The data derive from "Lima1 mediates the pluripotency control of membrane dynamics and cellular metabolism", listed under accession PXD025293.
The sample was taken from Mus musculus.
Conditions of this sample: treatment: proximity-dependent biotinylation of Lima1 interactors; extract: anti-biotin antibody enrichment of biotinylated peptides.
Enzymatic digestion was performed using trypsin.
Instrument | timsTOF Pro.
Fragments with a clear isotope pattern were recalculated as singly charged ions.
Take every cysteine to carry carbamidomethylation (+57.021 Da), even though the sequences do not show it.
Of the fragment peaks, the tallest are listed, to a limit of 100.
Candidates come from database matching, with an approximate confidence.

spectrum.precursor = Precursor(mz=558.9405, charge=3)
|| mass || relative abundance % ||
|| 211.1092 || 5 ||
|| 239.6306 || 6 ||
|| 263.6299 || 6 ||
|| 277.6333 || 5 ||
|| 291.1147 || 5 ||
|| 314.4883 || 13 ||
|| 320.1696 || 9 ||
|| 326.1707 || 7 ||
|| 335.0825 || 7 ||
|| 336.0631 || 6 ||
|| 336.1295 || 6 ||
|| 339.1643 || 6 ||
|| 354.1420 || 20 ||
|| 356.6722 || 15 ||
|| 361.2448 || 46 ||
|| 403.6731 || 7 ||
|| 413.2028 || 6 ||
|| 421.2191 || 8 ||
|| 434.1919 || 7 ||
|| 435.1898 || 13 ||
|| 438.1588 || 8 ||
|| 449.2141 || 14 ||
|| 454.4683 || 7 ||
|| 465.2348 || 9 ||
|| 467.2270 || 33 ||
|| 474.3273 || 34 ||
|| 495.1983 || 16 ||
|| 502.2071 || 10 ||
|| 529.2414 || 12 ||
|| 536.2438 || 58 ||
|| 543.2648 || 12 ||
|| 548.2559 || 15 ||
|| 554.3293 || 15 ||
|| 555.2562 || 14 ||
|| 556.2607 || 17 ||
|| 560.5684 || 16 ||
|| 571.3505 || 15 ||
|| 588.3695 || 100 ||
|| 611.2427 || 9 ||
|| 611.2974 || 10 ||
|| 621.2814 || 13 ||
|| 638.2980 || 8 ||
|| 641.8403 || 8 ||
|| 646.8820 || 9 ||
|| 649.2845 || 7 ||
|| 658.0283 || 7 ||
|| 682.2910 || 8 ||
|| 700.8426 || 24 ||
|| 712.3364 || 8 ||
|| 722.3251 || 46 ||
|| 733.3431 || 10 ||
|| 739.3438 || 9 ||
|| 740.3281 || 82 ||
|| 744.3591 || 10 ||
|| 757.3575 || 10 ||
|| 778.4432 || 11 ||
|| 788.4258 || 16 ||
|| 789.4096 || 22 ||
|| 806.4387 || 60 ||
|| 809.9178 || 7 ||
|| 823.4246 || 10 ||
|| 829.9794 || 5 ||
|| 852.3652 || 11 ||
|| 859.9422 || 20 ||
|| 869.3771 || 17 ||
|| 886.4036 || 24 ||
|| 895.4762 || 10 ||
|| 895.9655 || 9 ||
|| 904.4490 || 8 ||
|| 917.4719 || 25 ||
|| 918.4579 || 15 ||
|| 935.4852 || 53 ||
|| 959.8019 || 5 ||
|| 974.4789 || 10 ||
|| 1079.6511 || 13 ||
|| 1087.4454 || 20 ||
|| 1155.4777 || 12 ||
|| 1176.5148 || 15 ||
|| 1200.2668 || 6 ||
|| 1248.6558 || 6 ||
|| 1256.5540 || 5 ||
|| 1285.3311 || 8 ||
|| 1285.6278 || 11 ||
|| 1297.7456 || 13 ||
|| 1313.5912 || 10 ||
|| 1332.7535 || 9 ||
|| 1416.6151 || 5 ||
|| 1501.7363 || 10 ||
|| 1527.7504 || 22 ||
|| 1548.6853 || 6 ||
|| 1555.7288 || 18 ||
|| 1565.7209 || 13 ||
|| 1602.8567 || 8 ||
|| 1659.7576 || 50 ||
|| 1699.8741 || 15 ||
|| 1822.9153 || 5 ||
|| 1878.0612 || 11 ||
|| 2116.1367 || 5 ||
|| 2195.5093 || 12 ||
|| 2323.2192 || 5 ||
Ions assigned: {"y5": 588.3695, "b6": 740.3281, "y6": 806.4387, "b5-H2O": 536.2438, "y7": 935.4852, "y3": 361.2448, "b6-H2O": 722.3251, "y4": 474.3273, "b4": 467.2270, "y7-H2O": 917.4719, "y6-NH3": 789.4096, "b8": 1087.4454, "b3": 354.1420, "y12-H2O": 1555.7288, "b7": 869.3771, "y6-H2O": 788.4258, "y7-NH3": 918.4579, "y5-NH3": 571.3505, "b4-H2O": 449.2141, "b7++": 435.1898, "a6": 712.3364, "b10-NH3++": 649.2845, "b3-H2O": 336.1295, "b5++": 277.6333}
Interpretation: TDHLSWEW(diox)NLTIK
Match confidence: 0.90
Mods: dioxidation on W8
Chemical formula: C76H111N19O24
Precursor error: -3.1 ppm
Explained intensity: 48%
Bonds covered: 8 of 12
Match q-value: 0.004
Protein match: Rho GDP-dissociation inhibitor 1 (Arhgdia, Q99PT1)